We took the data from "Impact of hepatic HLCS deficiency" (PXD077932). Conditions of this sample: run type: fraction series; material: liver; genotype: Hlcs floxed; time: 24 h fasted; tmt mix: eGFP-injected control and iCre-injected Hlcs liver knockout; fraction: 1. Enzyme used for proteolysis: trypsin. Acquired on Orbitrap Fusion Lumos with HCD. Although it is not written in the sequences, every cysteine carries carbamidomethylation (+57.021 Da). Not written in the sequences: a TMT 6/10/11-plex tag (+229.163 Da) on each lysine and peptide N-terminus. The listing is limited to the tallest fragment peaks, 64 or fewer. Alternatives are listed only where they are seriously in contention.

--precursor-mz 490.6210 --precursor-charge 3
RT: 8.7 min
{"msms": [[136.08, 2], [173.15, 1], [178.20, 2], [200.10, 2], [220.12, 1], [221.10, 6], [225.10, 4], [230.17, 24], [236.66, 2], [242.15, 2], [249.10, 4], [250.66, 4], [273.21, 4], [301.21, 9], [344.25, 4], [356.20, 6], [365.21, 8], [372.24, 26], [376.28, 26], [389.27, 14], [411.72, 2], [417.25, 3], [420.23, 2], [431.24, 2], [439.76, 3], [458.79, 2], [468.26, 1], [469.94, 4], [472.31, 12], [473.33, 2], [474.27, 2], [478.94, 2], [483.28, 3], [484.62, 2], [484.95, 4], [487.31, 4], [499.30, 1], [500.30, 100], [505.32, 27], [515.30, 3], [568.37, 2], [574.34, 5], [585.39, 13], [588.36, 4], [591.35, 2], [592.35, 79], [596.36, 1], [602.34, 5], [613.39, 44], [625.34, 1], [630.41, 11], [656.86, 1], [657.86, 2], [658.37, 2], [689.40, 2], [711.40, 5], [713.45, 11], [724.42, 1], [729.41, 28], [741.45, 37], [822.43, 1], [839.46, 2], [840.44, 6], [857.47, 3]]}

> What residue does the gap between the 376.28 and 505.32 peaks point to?
Gap: 129.04 | Match: glutamate (E) | Residue mass: 129.04

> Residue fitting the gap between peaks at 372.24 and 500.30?
The distance between the peaks is 128.06, which fits the residue mass of glutamine (Q), 128.06.

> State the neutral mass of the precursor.
It comes to 1468.841 Da, via (m/z − 1.00728) × 3.

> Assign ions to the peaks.
376.28,y1
505.32,y2
592.35,y3
729.41,y4
365.21,y4^2
857.47,y5
301.21,b1
372.24,b2
500.30,b3
613.39,b4
741.45,b5
439.76,b6^2
483.28,b7^2
487.31,y2-18
574.34,y3-18
711.40,y4-18
356.20,y4-18^2
839.46,y5-18
840.44,y5-17
420.23,y5-18^2
596.36,b4-17
724.42,b5-17
431.24,b6-17^2
474.27,b7-18^2
273.21,a1
344.25,a2
472.31,a3
585.39,a4
713.45,a5
484.62,p-18^3
484.95,p-17^3
200.10,int(AQ)
225.10,int(HS)
242.15,int(QL)
230.17,cleaved tag

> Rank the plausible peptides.
- AAQLQHSEK - very high

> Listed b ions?
b1, b2, b3, b4, b5, b6 and b7.

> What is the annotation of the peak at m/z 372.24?
The peak at m/z 372.24 is assigned to b2, which represents the first 2 residues (AA), charge 1+.

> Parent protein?
Coiled-coil domain-containing protein 6 (Ccdc6, D3YZP9), residues 271 to 279.